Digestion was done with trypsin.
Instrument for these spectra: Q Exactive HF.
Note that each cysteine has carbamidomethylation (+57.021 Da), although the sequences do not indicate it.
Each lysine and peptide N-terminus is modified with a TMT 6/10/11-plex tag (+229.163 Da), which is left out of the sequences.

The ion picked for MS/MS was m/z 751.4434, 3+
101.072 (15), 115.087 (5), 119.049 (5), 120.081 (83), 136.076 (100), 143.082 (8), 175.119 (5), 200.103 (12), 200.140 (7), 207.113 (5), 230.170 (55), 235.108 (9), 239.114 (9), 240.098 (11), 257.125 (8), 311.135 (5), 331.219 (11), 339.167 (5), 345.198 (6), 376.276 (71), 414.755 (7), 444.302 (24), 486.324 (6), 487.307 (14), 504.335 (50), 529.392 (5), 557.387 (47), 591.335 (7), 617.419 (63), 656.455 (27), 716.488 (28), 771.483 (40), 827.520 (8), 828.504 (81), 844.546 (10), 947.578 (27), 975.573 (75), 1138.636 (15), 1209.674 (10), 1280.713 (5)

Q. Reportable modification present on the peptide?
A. No modifications to list.

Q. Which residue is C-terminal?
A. That is lysine (K).

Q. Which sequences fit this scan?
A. TLLVDGFYAAQQVLQK (firm)

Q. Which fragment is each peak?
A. Imm-Q at 101.072 | int(AA-28) at 115.087 | Imm-F at 120.081 | Imm-Y at 136.076 | int(AA) at 143.082 | int(AQ) at 200.103 | int(YA-28) at 207.113 | tag ion at 230.170 | int(YA) at 235.108 | int(QQ) at 257.125 | b1 at 331.219 | y1 at 376.276 | b2 at 444.302 | y2-18 at 486.324 | y2-17 at 487.307 | y2 at 504.335 | a3 at 529.392 | b3 at 557.387 | y3 at 617.419 | b4 at 656.455 | y4 at 716.488 | b5 at 771.483 | y5-17 at 827.520 | b6 at 828.504 | y5 at 844.546 | a7 at 947.578 | b7 at 975.573 | b8 at 1138.636 | b9 at 1209.674 | b10 at 1280.713

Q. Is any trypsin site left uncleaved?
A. No missed sites.

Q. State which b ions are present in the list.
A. b1, b2, b3, b4, b5, b6, b7, b8, b9 and b10.